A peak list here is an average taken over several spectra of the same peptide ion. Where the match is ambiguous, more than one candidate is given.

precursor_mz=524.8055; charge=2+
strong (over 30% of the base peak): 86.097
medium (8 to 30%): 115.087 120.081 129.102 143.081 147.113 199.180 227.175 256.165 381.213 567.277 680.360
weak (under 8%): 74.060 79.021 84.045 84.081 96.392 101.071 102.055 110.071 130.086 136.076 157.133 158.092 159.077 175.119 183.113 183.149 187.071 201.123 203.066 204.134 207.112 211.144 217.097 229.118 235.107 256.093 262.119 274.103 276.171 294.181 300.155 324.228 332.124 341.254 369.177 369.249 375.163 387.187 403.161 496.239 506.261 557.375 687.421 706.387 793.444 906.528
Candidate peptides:
1. AALLLADSFK (0.99)
Monoisotopic mass: 1047.5964 Da
Matched intensity: 82%
Peak labels: 84.081 is imm. K-NH3, 86.097 is imm. L/I, 115.087 is a2, 120.081 is imm. F, 129.102 is y1-H2O, 130.086 is y1-NH3, 143.081 is b2, 147.113 is y1, 159.077 is internal AD-CO, 187.071 is internal AD, 199.180 is internal LL-CO, 203.066 is internal DS, 207.112 is internal SF-CO, 217.097 is internal SF-H2O, 227.175 is internal LL, 235.107 is internal SF, 256.093 is internal ADS-H2O, 256.165 is b3, 274.103 is internal ADS, 276.171 is y2-H2O, 294.181 is y2, 300.155 is internal LAD, 341.254 is a4, 369.249 is b4, 381.213 is y3, 387.187 is internal LADS, 496.239 is y4, 567.277 is y5, 680.360 is y6, 793.444 is y7, 906.528 is y8

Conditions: The sample derives from Escherichia coli. The fragments were produced by HCD.